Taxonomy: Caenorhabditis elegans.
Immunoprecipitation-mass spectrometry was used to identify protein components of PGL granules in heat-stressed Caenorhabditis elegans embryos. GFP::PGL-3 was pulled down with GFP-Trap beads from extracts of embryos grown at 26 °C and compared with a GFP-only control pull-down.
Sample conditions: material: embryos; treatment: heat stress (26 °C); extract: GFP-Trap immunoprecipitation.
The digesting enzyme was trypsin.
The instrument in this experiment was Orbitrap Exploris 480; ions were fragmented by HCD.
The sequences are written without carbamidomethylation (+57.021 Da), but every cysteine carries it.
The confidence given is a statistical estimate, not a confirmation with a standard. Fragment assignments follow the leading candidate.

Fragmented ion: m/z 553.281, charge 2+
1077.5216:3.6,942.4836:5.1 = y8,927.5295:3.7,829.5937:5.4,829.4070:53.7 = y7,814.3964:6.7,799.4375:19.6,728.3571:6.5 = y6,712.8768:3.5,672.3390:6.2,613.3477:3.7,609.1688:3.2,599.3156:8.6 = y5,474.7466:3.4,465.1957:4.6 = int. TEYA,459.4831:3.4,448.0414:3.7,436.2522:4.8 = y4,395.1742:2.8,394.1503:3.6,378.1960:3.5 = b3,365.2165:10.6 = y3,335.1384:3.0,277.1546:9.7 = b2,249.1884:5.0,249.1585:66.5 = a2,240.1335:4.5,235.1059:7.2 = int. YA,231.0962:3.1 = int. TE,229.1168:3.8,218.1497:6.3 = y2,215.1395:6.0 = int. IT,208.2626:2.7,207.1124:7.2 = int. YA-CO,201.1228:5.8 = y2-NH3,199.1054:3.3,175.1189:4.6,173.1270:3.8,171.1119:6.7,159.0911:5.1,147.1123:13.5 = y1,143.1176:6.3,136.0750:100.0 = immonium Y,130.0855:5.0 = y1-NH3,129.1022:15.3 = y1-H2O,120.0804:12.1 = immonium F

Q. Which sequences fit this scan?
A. YITEYAFAK (99%)

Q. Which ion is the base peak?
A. The signal at m/z 136.0750 corresponds to immonium Y, namely the immonium ion of tyrosine.

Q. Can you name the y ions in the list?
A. y1, y2, y3, y4, y5, y6, y7 and y8.

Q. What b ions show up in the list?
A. b2 and b3.